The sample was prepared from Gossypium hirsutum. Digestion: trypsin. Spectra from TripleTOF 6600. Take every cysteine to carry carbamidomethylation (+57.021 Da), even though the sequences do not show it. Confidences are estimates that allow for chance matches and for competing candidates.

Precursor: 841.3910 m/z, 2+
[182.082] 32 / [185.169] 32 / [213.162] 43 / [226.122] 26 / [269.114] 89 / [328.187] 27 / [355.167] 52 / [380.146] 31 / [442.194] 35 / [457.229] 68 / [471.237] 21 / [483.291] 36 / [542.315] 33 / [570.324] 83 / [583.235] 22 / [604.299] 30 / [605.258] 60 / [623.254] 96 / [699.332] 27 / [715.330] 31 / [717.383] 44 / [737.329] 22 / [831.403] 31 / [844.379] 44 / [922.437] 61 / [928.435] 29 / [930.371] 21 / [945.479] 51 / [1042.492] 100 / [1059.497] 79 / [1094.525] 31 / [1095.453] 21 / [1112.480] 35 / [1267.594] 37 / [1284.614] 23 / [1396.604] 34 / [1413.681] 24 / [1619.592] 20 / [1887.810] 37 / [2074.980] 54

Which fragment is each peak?
182.082,y1 +Y
269.114,y2 +S
1112.480,y9
213.162,b2 +LV
328.187,b3 +D
457.229,b4 +E
570.324,b5 +I
717.383,b6 +F
945.479,b8 +NN
1059.497,b9 +N
1284.614,b11 +PQ
1413.681,b12 +E
380.146,y3-H2O
605.258,y5-H2O
1095.453,y9-NH3
928.435,b8-NH3
1042.492,b9-NH3
1267.594,b11-NH3
442.194,PQES internal

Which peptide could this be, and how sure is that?
LVDEIFNNNPQESY, probability 99%